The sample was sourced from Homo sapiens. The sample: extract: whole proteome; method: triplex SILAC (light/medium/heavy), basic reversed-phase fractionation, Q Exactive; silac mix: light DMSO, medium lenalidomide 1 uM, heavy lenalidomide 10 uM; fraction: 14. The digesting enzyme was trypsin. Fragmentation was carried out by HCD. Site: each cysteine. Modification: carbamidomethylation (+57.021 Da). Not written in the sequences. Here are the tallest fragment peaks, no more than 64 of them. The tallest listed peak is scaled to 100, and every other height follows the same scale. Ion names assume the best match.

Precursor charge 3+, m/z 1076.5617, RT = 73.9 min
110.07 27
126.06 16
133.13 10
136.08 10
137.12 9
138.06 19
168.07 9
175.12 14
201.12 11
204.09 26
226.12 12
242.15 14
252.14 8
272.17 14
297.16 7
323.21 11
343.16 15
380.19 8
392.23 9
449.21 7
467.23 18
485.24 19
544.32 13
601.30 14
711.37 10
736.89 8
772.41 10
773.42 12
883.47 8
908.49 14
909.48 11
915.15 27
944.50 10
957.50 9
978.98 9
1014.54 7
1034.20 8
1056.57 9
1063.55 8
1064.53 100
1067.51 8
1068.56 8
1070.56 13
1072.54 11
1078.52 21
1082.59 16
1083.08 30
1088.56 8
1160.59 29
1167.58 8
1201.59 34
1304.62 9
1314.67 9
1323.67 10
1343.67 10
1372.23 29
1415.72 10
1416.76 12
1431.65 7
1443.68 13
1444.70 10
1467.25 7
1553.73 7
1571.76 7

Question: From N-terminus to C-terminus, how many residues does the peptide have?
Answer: It contains 30 residues.

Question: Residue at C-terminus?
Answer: R, that is, arginine.

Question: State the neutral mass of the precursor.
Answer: 3226.663 Da, found by subtracting 1.00728 from the m/z and multiplying the difference by 3.

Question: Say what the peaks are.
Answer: 175.12 (y1+), 544.32 (y5+), 1064.53 (y9+), 1201.59 (y10+), 601.30 (y10++), 1314.67 (y11+), 1571.76 (y13+), 1063.55 (y18++), 1160.59 (y20++), 1323.67 (y23++), 1372.23 (y24++), 1415.72 (y25++), 226.12 (b3+), 297.16 (b4+), 485.24 (b6+), 908.49 (b10+), 736.89 (b15++), 772.41 (b16++), 957.50 (b19++), 1082.59 (b21++), 380.19 (b5-H2O+), 467.23 (b6-H2O+), 1070.56 (prec-H2O+++), 242.15 (internal QL), 323.21 (internal PPK), 110.07 (imm H), 136.08 (imm Y)

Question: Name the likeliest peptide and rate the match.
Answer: AGPATSPPKTPPQLEALQELHPYMEGAQLR [99%]

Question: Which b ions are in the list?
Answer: b3, b4, b6, b10, b15, b16, b19 and b21.